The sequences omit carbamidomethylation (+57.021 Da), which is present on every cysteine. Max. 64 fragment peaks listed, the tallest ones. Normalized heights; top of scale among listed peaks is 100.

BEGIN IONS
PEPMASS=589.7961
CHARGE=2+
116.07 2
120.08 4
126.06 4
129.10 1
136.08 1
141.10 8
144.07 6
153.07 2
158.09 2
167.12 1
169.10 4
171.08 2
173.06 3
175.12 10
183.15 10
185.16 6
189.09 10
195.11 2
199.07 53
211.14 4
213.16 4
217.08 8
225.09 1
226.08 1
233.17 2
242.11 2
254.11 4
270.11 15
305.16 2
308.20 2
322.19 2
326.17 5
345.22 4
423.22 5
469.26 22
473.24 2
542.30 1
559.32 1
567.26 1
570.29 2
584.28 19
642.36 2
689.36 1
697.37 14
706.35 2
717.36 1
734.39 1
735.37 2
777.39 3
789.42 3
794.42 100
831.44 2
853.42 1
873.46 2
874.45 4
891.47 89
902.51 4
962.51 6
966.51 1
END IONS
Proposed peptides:
* DTAPPIDFFR | almost certain, 99%
Modifications: none
Chemical formula: C55H79N13O16
Calculated monoisotopic mass: 1177.5768 Da
Error: +0.7 ppm
Cleavages seen: 8 of 9
Precursor neutral mass: 1177.578 Da
Fragment matches:
120.08 → Imm-F
141.10 → internal AP-28
158.09 → y1-17
167.12 → internal PP-28
169.10 → internal AP
175.12 → y1
183.15 → internal PI-28
189.09 → a2
195.11 → internal PP
199.07 → b2-18
211.14 → internal PI
217.08 → b2
270.11 → b3-18
305.16 → y2-17
308.20 → internal PPI
322.19 → y2
326.17 → internal PID
423.22 → internal PPID
469.26 → y3
473.24 → y8-17^2
567.26 → y4-17
570.29 → internal PPIDF
584.28 → y4
697.37 → y5
717.36 → internal PPIDFF
777.39 → y6-17
794.42 → y6
873.46 → y7-18
874.45 → y7-17
891.47 → y7
962.51 → y8

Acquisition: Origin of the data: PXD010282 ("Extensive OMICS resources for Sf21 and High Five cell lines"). The study covers Spodoptera frugiperda and Trichoplusia ni. Sample conditions: strain: Sf21; material: cells; extract: tryptic peptides, high pH reversed-phase prefractionated; method: MaxQuant Andromeda peak list, HCD FTMS. The peptides come from proteins digested with trypsin. Note that fragments of known charge are reported as if singly charged.